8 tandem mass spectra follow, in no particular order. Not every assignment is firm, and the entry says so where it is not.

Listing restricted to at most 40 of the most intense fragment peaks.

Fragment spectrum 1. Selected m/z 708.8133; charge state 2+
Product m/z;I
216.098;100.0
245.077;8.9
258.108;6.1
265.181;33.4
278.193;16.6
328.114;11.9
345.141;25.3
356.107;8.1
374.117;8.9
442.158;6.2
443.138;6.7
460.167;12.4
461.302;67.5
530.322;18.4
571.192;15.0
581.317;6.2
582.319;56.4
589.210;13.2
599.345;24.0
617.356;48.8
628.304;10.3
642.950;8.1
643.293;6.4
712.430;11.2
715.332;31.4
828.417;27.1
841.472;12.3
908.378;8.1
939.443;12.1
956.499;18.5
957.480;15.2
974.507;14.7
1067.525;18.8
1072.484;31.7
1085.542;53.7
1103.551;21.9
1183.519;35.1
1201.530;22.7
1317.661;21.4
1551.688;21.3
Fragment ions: 216.098 (b2), 461.302 (y4), 617.356 (y6-H3PO4), 1183.519 (y10-H2O), 265.181 (y2), 1072.484 (y9), 715.332 (y6), 828.417 (y7), 345.141 (b3), 1201.530 (y10), 1103.551 (y10-H3PO4), 530.322 (y5-H3PO4), 974.507 (y9-H3PO4), 589.210 (b5), 460.167 (b4), 939.443 (y8-H2O), 328.114 (b3-NH3), 628.304 (y5), 374.117 (int. EDE), 245.077 (int. ED), 356.107 (int. EDE-H2O), 443.138 (b4-NH3), 442.158 (b4-H2O), 258.108 (int. QE)
What it could be:
1) SQEDEISS(+79.97)PVNK(+4.03), high, 99%
Chemical formula: C54H86[2H]4N15O27P
Source protein: Telomere-associated protein RIF1 (RIF1, Q5UIP0)
Protein's organism: Homo sapiens
Precursor neutral mass: 1415.612 Da
Residues whose order the peaks leave open: S1-Q2, P9-V10, N11-K12

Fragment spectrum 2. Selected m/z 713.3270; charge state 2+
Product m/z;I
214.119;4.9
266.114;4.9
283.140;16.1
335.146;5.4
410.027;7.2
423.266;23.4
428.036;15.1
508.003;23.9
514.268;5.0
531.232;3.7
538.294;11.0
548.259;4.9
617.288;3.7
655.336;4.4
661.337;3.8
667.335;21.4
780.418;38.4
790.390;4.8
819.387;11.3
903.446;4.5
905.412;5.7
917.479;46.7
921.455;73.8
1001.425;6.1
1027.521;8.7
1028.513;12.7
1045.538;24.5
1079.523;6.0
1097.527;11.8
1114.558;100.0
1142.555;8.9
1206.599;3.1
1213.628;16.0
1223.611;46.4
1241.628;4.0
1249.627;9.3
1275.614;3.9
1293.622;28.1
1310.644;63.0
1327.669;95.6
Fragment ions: 1114.558 (y9-H3PO4), 917.479 (y7), 780.418 (y6), 1045.538 (y8), 423.266 (y3), 667.335 (y5), 283.140 (b3-H3PO4), 1213.628 (y10-H3PO4), 1028.513 (y8-NH3), 538.294 (y4), 1027.521 (y8-H2O), 905.412 (b8-H3PO4), 514.268 (y8-H2O^2+), 548.259 (b5-H3PO4), 214.119 (b2), 790.390 (b7-H3PO4), 661.337 (b6-H3PO4)
What it could be:
1) NVS(+79.97)QHLEDLER(+6.02), high, 99%
Chemical formula: C49[13C]6H91N18O24P
Source protein: Utrophin (UTRN, P46939)
Protein's organism: Homo sapiens
Precursor neutral mass: 1424.639 Da
Residues whose order the peaks leave open: N1-V2, L9-R11

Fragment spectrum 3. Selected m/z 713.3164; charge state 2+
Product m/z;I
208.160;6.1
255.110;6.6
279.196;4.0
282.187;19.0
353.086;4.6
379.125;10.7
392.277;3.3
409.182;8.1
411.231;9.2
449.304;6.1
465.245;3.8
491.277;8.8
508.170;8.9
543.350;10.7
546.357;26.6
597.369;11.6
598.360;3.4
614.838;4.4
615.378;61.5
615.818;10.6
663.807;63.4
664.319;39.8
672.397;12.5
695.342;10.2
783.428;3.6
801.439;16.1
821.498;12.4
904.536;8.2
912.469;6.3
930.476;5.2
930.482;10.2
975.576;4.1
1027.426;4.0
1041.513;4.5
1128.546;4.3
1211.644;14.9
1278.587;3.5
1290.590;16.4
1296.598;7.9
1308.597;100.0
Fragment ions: 664.319 (parent-H3PO4^2+), 821.498 (y8), 491.277 (y5), 904.536 (y9-H3PO4), 255.110 (b3-H3PO4), 208.160 (y2), 353.086 (b3), 975.576 (y10-H3PO4)
What it could be:
1) S(+79.97)NAAT(+79.97)PTK(+4.03)GPEGK(+4.03), fairly high, 90%
Chemical formula: C52H82[2H]8N16O26P2
Source protein: Histone-lysine N-methyltransferase, H3 lysine-79 specific (DOT1L, Q8TEK3)
Protein's organism: Homo sapiens
Precursor neutral mass: 1424.618 Da
Residues whose order the peaks leave open: S1-A3, A4-T5, P6-K8, G9-E11, G12-K13

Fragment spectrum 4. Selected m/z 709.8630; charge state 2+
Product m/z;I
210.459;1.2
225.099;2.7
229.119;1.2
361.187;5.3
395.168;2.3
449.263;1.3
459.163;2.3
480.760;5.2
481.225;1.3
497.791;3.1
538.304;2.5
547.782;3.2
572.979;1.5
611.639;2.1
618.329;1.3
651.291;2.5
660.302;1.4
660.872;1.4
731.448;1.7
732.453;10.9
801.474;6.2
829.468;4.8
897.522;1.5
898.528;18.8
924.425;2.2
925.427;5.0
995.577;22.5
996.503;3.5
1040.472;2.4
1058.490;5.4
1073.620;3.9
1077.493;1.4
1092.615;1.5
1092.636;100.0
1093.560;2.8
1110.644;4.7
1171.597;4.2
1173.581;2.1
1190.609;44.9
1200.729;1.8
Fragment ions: 1092.636 (y10-H3PO4), 1190.609 (y10), 995.577 (y9-H3PO4), 898.528 (y8-H3PO4), 732.453 (y6), 801.474 (y7-H3PO4), 996.503 (y8), 1093.560 (y9), 459.163 (int. PPPS(+79.97)), 1173.581 (y10-NH3), 660.872 (parent-H3PO4^2+), 229.119 (b2)
What it could be:
1) LDPPPS(+79.97)PHANR(+6.02)K(+4.03), fairly high, 90%
Chemical formula: C52[13C]6H90[2H]4N19O20P
Source protein: Arf-GAP with GTPase, ANK repeat and PH domain-containing protein 1 (AGAP1, Q9UPQ3)
Protein's organism: Homo sapiens
Precursor neutral mass: 1417.711 Da
Residues whose order the peaks leave open: L1-D2, P5-S6, P7-K12

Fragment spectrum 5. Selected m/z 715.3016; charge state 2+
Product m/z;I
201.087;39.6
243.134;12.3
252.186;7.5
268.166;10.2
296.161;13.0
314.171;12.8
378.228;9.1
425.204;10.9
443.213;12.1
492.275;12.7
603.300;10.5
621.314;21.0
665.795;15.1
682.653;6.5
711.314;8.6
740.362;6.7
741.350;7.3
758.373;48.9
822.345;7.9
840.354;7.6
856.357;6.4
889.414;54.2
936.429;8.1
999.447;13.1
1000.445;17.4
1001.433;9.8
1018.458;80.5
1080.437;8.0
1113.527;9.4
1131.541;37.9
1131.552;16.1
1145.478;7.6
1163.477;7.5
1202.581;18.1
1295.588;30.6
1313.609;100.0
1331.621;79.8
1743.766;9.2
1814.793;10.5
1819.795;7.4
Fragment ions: 1018.458 (y9-H3PO4), 889.414 (y8-H3PO4), 758.373 (y7-H3PO4), 201.087 (b2), 1131.541 (y10-H3PO4), 621.314 (y6-H3PO4), 1202.581 (y11-H3PO4), 296.161 (b3-H2O), 314.171 (b3), 492.275 (y5-H3PO4), 243.134 (int. IE), 443.213 (b4), 425.204 (b4-H2O), 378.228 (y4-H3PO4), 711.314 (b6), 1080.437 (b10-H3PO4), 822.345 (b7-H2O), 840.354 (b7), 252.186 (y2), 856.357 (y7)
What it could be:
1) EAIEMHENGS(+79.97)TK(+4.03), fairly high, 90%
2) EAIEMHENGST(+79.97)K(+4.03), very low, 5%
The fragments leave the site open.
Chemical formula: C54H85[2H]4N16O25PS
Source protein: Protein HEG homolog 1 (HEG1, Q9ULI3)
Protein's organism: Homo sapiens
Precursor neutral mass: 1428.589 Da
Residues whose order the peaks leave open: E1-A2, N8-S10, T11-K12

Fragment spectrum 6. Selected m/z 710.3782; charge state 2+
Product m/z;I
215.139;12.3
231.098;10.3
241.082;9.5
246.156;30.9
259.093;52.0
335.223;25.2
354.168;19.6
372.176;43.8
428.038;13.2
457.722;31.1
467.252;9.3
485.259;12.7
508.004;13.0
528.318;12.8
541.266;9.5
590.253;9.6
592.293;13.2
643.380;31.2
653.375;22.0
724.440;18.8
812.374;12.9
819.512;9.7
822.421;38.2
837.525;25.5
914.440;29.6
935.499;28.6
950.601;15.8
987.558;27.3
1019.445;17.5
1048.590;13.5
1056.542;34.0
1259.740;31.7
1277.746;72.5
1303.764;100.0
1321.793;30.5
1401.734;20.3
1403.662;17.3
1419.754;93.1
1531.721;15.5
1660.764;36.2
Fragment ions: 1419.754 (parent), 259.093 (b2), 372.176 (b3), 822.421 (y7), 935.499 (y8), 987.558 (b9-H3PO4), 837.525 (y8-H3PO4), 335.223 (y3), 354.168 (b3-H2O), 724.440 (y7-H3PO4), 950.601 (y9-H3PO4), 1048.590 (y9), 485.259 (b4), 231.098 (a2), 241.082 (b2-H2O), 467.252 (b4-H2O)
What it could be:
1) EELLLGR(+6.02)TS(+79.97)PSK(+4.03), medium, 75%
2) EELLLGR(+6.02)T(+79.97)SPSK(+4.03), very low, 15%
The fragments leave the site open.
Source protein: Protein BTG1 (BTG1, P62324)
Protein's organism: Homo sapiens
Precursor neutral mass: 1418.742 Da

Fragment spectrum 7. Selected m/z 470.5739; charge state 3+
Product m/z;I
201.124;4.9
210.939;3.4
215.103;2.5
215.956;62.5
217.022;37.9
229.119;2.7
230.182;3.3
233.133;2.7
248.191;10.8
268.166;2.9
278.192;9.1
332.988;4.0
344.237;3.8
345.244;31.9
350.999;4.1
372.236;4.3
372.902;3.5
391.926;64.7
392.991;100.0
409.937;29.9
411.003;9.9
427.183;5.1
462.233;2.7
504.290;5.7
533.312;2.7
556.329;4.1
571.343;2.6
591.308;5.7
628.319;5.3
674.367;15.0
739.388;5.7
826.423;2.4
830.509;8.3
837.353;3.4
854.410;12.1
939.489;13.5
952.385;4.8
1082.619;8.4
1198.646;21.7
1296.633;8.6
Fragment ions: 345.244 (y3), 1198.646 (y11-H3PO4), 248.191 (y2), 1296.633 (y11), 591.308 (y10^2+), 201.124 (a2), 230.182 (y2-H2O), 229.119 (b2), 571.343 (y5)
What it could be:
1) IDSR(+6.02)PPS(+79.97)PEPPK(+4.03), medium, 75%
Precursor neutral mass: 1408.700 Da

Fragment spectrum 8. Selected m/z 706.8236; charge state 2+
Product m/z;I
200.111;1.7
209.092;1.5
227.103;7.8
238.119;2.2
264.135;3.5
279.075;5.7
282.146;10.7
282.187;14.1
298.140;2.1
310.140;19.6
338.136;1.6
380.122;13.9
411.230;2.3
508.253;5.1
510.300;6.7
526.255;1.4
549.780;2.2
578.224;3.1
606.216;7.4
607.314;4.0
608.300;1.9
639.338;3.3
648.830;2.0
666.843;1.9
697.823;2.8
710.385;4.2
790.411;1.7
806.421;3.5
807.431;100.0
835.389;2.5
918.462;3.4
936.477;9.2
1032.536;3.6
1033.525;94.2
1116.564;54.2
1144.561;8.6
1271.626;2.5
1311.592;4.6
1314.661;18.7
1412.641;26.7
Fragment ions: 807.431 (y7), 1033.525 (y9), 1116.564 (y10-H3PO4), 1412.641 (parent), 282.187 (y2), 380.122 (b3), 282.146 (b3-H3PO4), 936.477 (y8), 227.103 (int. PE), 606.216 (b5), 510.300 (y4), 279.075 (int. PT(+79.97)), 1311.592 (y11), 710.385 (y6), 607.314 (y11-H3PO4^2+), 918.462 (y8-H2O), 639.338 (y5), 578.224 (a5), 697.823 (parent-H2O^2+), 411.230 (y3), 298.140 (int. EPA), 790.411 (y7-NH3), 209.092 (int. PE-H2O), 526.255 (int. PAEVE)
What it could be:
1) TPT(+79.97)PEPAEVETR(+6.02), high, 98%
Chemical formula: C50[13C]6H92N15O25P
Source protein: Nuclear receptor-binding protein (NRBP1, Q9UHY1)
Protein's organism: Homo sapiens
Precursor neutral mass: 1411.633 Da
Residues whose order the peaks leave open: P2-T3, T11-R12

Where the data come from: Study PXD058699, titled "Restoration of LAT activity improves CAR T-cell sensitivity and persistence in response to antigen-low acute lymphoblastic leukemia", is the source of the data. Organism(s): Homo sapiens. Proteolysis was carried out with trypsin. The mass spectrometer used for acquisition was Q Exactive HF-X. Where isotope peaks gave a fragment's charge, it was converted to its singly charged m/z.